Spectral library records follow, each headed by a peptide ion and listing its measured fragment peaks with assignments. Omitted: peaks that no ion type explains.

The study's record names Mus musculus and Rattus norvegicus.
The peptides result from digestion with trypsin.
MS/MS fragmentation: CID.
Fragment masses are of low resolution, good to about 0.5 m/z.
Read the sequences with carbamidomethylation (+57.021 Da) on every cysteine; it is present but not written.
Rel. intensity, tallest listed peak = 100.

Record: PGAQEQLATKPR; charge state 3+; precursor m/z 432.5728
175.2 5 y1
226.1 5 b3
272.2 20 y2
286.6 11 y5++
306.2 8 b6++
343.2 7 y6++
354.2 15 b4
362.6 5 b7++
398.5 16 b8++ or y7-H2O++
400.2 22 y3
407.2 5 y7++
471.9 8 y8++
483.2 13 b5
501.4 64 y4
527.0 17 y9-H2O++
535.8 9 y9++
561.4 8 b11++
571.4 39 y10++
572.4 58 y5
573.4 9 y5 M+1
591.0 24 y11-H2O++
594.2 5 b6-NH3
600.0 100 y11++
611.3 36 b6
612.3 6 b6 M+1
685.5 13 y6
724.4 14 b7
Match probability: 0.99

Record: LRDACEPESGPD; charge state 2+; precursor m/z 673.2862
231.0 16 y2
288.1 6 y3
375.1 9 y4
456.3 3 b4
583.2 9 y6-H2O
588.4 4 a5
601.2 77 y6
602.3 4 y6 M+1
606.8 6 b11++
616.3 15 b5
730.2 6 y7
745.3 100 b6
842.4 3 b7
971.4 31 b8
1040.4 3 b9-H2O
1058.4 21 b9
1076.4 4 y10
1097.5 3 b10-H2O
1115.5 35 b10
Match probability: 0.99

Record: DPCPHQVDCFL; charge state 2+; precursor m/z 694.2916
279.1 10 y2
373.1 7 b3
417.8 9 b7++
439.2 9 y3
555.3 28 b9++
588.3 8 y9++
607.2 6 b5
628.8 100 b10++
636.8 15 y10++
735.3 6 b6
834.4 39 b7
949.4 23 b8
1015.5 19 y8
1109.4 31 b9
Match probability: 0.99